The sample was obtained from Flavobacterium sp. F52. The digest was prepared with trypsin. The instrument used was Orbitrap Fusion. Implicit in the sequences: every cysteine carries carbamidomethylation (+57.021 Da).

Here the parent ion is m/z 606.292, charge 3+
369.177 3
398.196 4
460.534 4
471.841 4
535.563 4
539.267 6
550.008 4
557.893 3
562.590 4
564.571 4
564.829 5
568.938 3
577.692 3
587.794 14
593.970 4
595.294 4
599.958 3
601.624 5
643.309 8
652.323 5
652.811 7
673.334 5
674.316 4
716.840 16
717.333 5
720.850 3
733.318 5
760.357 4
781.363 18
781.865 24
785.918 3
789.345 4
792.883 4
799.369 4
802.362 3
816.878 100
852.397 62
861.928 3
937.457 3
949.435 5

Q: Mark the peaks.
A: y5 = 673.334; y6 = 802.362; y7 = 949.435; y8(2+) = 539.267; y9(2+) = 587.794; y10(2+) = 652.323; y11(2+) = 716.840; y12(2+) = 781.363; y13(2+) = 816.878; y14(2+) = 852.397; y10-H2O(2+) = 643.309; y12(2+) iso1 = 781.865

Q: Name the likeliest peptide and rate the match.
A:
- IAAEEEPKFEFYTSR - 0.99

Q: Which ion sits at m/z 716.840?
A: Ion y11(2+) is the peak at m/z 716.840: the last 11 residues (EEPKFEFYTSR), charge 2+.

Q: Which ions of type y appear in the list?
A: y5, y6, y7, y8, y9, y10, y11, y12, y13 and y14.

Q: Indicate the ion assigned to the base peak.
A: m/z 816.878 represents y13(2+), namely the last 13 residues (AEEEPKFEFYTSR), charge 2+.